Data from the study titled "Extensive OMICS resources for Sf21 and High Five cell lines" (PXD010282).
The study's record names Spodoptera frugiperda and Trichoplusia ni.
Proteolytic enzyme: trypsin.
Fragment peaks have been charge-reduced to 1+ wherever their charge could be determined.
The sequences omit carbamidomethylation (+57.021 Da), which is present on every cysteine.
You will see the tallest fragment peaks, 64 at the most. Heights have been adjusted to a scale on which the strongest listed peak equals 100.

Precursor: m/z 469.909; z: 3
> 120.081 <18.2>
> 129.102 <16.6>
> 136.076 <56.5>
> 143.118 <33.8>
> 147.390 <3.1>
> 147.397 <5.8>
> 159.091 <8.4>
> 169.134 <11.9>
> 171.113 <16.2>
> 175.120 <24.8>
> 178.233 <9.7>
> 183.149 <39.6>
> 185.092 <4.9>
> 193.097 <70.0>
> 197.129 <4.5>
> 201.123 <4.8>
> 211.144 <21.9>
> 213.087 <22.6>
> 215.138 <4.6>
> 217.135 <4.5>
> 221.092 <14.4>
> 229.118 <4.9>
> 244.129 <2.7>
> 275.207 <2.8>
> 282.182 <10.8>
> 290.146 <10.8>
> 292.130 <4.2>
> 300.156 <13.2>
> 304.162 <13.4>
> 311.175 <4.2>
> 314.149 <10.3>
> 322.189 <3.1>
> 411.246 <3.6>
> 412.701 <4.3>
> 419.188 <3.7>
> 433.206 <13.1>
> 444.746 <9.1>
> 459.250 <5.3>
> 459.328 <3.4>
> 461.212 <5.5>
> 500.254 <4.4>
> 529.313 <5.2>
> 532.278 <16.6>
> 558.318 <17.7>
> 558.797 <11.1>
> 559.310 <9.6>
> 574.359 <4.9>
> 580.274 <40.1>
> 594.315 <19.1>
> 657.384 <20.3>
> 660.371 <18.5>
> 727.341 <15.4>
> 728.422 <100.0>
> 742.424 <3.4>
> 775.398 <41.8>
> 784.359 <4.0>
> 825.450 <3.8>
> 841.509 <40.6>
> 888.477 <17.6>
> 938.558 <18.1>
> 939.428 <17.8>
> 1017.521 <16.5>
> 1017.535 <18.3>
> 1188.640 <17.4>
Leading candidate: GYAVEIDKLEDR (confidence 0.99)
Mods: none
Theoretical neutral mass: 1406.7042 Da
Observed mass: 1406.705 Da
Ions assigned: 175.120 (y1) | 290.146 (y2) | 419.188 (y3) | 532.278 (y4) | 660.371 (y5) | 775.398 (y6) | 888.477 (y7) | 444.746 (y7++) | 1017.521 (y8) | 558.797 (y9++) | 594.315 (y10++) | 221.092 (b2) | 292.130 (b3) | 500.254 (y8-H2O++) | 193.097 (a2) | 300.156 (int. AVE) | 136.076 (imm(Y))